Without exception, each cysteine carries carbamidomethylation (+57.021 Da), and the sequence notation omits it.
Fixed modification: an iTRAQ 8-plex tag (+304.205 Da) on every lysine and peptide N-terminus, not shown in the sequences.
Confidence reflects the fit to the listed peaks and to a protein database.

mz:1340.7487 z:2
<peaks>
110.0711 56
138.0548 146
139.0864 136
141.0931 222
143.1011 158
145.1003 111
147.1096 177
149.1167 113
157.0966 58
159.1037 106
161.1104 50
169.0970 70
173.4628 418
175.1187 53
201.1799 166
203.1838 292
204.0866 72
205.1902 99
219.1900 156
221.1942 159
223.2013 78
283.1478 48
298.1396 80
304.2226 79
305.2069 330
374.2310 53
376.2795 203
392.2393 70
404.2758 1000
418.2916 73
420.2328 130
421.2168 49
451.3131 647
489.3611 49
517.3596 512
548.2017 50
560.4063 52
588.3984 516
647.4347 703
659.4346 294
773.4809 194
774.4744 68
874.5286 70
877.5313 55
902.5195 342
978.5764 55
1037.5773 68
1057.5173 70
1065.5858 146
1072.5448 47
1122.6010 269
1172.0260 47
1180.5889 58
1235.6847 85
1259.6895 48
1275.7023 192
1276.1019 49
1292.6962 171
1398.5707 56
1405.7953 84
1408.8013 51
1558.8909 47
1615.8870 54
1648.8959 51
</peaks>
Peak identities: 169.0970 = PA internal, 298.1396 = PAE internal, 376.2795 = a1, 404.2758 = b1, 451.3131 = y1, 489.3611 = a2, 517.3596 = b2, 560.4063 = a3, 588.3984 = b3, 647.4347 = y3, 659.4346 = b4, 773.4809 = b5, 874.5286 = a6, 877.5313 = y5, 902.5195 = b6, 978.5764 = y6, 1065.5858 = b7, 1122.6010 = b8, 1235.6847 = b9, 1275.7023 = y9, 1292.6962 = b10, 1405.7953 = b11, 1558.8909 = y12, 1615.8870 = y13
Candidate peptides:
1. VLAANEYGIGLPAETTEPVK, 0.99
PTMs: only the fixed ones
Chemical formula: C107[13C]14H198N28[15N]2O37
Theoretical neutral mass: 2679.4945 Da
Backbone bonds with an ion: 15 of 19
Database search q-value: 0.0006

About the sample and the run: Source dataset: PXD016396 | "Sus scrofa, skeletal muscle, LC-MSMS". Sample species: Sus scrofa domesticus. Experimental condition: run type: fraction series; strain: Duroc x Landrace x Large White crossbred; material: longissimus dorsi skeletal muscle; multiplexed diets: control (1.31% lysine), lysine deficiency (0.83% lysine), lysine rescue, pooled reference; fraction: 14. The proteins were cleaved with trypsin. Precursors were fragmented using HCD; instrument: Orbitrap Fusion.